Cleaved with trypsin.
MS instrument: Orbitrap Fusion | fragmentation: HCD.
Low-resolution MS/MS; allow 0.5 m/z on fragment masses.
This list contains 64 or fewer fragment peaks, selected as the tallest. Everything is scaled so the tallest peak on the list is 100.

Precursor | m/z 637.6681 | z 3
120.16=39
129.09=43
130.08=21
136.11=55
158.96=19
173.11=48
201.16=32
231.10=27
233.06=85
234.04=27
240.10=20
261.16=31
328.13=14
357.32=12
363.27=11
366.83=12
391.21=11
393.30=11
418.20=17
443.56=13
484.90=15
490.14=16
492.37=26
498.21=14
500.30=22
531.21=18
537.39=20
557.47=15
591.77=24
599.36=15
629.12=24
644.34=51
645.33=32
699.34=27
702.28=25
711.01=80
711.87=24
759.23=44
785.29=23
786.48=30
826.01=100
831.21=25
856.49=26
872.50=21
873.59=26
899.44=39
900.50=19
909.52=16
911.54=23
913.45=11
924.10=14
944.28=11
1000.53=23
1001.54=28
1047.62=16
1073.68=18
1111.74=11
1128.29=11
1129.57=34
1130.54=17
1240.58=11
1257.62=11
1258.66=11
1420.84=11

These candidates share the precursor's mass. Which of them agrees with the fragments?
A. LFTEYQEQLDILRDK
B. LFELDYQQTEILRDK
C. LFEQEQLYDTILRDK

Select A (LFTEYQEQLDILRDK).

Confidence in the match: very high
Peak identities:
120.16 → immonium F
129.09 → y_1-H2O
136.11 → immonium Y
233.06 → a_2
261.16 → b_2
418.20 → y_3
531.21 → y_4
629.12 → y_10 2+
644.34 → y_5
711.01 → y_11 2+
759.23 → y_6
826.01 → y_13 2+
872.50 → y_7
899.44 → y_14 2+
911.54 → b_7
1000.53 → y_8
1129.57 → y_9
1130.54 → y_9 isotope
1257.62 → y_10
1420.84 → y_11